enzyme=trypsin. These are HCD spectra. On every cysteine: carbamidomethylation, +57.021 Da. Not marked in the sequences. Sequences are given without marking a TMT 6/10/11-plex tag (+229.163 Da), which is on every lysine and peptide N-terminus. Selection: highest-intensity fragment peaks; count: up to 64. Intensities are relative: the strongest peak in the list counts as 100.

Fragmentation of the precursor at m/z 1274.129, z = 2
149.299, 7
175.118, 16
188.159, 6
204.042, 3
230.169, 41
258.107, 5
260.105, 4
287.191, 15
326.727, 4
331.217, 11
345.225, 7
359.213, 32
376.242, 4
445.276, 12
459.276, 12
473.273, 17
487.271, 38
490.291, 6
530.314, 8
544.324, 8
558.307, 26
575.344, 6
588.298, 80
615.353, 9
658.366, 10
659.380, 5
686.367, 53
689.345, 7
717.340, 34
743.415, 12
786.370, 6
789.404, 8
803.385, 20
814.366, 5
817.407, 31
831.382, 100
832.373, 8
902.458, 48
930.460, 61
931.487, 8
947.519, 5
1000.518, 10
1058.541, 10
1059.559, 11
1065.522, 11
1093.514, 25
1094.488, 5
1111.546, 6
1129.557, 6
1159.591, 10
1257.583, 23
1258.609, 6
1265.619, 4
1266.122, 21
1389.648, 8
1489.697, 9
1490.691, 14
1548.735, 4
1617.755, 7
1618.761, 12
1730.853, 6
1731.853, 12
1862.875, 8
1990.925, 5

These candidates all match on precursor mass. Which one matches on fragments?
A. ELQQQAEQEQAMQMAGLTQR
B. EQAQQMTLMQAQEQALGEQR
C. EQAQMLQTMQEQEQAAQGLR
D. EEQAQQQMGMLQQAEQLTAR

Candidate C, EQAQMLQTMQEQEQAAQGLR. Matched b and y ions per candidate: 2 for A, 9 for B, 17 for C and 2 for D.

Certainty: 99%
Explained peaks:
175.118	y1
345.225	y3
544.324	y5
615.353	y6
743.415	y7
1000.518	y9
1129.557	y10
1489.697	y13
1617.755	y14
1730.853	y15
359.213	b1
487.271	b2
558.307	b3
686.367	b4
817.407	b5
1058.541	b7
1159.591	b8
1111.546	y10-H2O
331.217	a1
459.276	a2
530.314	a3
658.366	a4
1265.619	prec-NH3^2
230.169	whole tag
1490.691	y13 iso1
1618.761	y14 iso1
1731.853	y15 iso1